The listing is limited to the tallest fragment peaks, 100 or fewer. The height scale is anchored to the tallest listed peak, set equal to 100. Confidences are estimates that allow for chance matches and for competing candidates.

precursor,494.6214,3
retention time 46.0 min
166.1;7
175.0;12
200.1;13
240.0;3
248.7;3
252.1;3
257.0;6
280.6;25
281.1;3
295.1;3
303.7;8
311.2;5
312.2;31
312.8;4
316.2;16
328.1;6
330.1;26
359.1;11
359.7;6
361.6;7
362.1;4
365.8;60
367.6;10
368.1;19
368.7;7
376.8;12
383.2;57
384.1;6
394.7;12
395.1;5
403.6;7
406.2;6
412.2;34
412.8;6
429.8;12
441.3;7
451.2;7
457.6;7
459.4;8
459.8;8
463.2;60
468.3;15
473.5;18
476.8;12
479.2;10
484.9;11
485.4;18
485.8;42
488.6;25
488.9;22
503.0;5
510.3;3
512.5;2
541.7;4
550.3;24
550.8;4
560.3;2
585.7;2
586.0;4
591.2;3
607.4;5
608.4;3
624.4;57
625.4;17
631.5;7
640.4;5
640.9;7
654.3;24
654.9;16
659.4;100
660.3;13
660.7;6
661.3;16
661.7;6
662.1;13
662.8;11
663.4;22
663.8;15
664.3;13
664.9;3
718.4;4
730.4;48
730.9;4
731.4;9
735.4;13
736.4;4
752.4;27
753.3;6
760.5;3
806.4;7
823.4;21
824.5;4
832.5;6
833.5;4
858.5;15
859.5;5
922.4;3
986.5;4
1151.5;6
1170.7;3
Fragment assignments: [(175.0, "y1"), (295.1, "y2-17"), (312.2, "y2"), (312.8, "y5^2"), (365.8, "b5^2"), (376.8, "y6^2"), (383.2, "y3"), (384.1, "y3+i"), (406.2, "b1"), (412.2, "y7^2"), (429.8, "b6^2"), (463.2, "b2"), (479.2, "y4-17"), (484.9, "b7-18^2"), (488.6, "parent-18^3"), (510.3, "y9^2"), (550.3, "b8^2"), (560.3, "b3"), (586.0, "b9^2"), (624.4, "y5"), (625.4, "y5+i"), (654.3, "b10^2"), (659.4, "b4"), (660.3, "b4+i"), (730.4, "b5"), (735.4, "y6-17"), (736.4, "y6-17+i"), (752.4, "y6"), (753.3, "y6+i"), (823.4, "y7"), (824.5, "y7+i"), (858.5, "b6"), (859.5, "b6+i"), (986.5, "b7"), (1170.7, "b9")]
Potential peptides: {"[+304.2071]-TGPVAQQLAHR": 0.99}
Share of listed intensity explained: 55%; From protein: ABC transporter ATP-binding protein (KY5_7618c, A0A291QMA1); Neutral mass: 1480.842 Da

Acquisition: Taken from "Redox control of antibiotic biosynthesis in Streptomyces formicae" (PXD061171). The sample analysed here came from Streptomyces formicae. Conditions of this sample: material: whole-cell biomass; medium: SFM agar; time: 5 days growth. Protease used: trypsin. The mass spectrometer used was Orbitrap Eclipse, with CID as the fragmentation method. Fragment tolerance: 0.5 m/z.